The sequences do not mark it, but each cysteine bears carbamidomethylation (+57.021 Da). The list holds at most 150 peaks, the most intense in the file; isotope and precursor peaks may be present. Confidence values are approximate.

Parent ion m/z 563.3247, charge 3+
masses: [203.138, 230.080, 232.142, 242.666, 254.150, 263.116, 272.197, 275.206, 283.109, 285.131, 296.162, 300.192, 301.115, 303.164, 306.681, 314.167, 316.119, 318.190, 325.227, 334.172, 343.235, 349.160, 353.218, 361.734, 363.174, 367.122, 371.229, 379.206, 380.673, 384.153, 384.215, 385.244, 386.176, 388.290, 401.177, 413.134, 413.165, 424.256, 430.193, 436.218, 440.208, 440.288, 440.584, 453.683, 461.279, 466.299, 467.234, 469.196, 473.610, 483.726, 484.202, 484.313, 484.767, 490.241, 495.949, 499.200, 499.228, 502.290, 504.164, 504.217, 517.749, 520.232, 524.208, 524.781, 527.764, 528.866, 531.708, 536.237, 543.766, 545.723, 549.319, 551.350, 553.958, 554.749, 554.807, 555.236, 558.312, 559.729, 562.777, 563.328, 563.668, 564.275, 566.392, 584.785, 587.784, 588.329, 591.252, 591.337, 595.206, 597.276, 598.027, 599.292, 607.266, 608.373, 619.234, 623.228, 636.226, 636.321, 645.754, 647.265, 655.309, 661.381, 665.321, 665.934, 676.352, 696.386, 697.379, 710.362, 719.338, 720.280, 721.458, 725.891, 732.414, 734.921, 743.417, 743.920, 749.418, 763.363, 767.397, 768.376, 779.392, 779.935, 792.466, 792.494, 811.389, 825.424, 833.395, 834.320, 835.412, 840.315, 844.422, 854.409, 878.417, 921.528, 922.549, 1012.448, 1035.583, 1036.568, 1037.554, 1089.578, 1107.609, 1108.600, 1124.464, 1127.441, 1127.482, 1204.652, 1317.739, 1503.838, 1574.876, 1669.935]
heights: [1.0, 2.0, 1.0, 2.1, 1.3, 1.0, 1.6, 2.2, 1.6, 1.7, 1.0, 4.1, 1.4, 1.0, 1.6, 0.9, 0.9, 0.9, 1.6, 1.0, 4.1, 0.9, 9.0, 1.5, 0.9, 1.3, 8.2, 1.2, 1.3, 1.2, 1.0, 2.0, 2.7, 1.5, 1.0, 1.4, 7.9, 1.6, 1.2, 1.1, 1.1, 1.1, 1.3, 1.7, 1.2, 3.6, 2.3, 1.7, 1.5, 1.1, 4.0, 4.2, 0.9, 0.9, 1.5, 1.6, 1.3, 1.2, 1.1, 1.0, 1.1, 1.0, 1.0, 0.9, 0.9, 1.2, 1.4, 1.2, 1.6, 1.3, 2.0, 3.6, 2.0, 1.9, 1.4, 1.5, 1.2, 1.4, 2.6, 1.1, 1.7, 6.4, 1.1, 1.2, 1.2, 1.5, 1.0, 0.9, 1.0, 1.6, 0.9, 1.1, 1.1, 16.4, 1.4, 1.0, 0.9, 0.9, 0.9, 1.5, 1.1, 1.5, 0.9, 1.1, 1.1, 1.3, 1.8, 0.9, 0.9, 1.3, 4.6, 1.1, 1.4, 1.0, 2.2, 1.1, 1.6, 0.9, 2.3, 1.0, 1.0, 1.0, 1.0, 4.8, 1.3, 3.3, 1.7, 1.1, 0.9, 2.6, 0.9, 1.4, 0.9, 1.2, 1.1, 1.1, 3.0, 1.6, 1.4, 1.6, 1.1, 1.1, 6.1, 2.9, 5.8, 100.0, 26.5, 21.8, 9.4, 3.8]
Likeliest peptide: LASVIPADEAIGYIKK
Reliability: 99%
Elemental formula: C78H130N18O23
Calculated mass: 1686.9556 Da
Precursor mass error: -2.0 ppm
Explained intensity: 59%
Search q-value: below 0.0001
Protein: Pyruvate flavodoxin/ferredoxin oxidoreductase domain protein (Amuc_0799, B2UQ98)
Location: 582-597
Observed mass: 1686.952 Da
Annotation: b3-H2O = 254.150, y2 = 275.206, int EAI-H2O = 296.162, int SVI = 300.192, int EAI = 314.167, a4 = 343.235, b4-H2O = 353.218, b4 = 371.229, y3 = 388.290, int PADE = 413.165, y8^2 = 461.279, b5-H2O = 466.299, int PADEA = 484.202, b5 = 484.313, y4 = 551.350, p^3 = 563.328, p^3+i = 563.668, y5 = 608.373, y6 = 721.458, y14-H2O^2 = 743.417, y14-H2O^2+i = 743.920, b8-H2O = 749.418, y7 = 792.494, y8 = 921.528, y9 = 1036.568, y10-H2O = 1089.578, y10 = 1107.609, y11 = 1204.652, y12 = 1317.739, y14 = 1503.838, y15 = 1574.876

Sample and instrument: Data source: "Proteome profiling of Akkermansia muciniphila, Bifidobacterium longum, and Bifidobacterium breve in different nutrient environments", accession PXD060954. The sample material stems from Akkermansia muciniphila ATCC BAA-835. Recorded for this sample: strain: ATCC BAA-835; treatment: monoculture; medium: BHI base medium; material: cell pellet; time: 24 h. Peptides were produced with trypsin as the protease. The measurements were made on timsTOF Pro.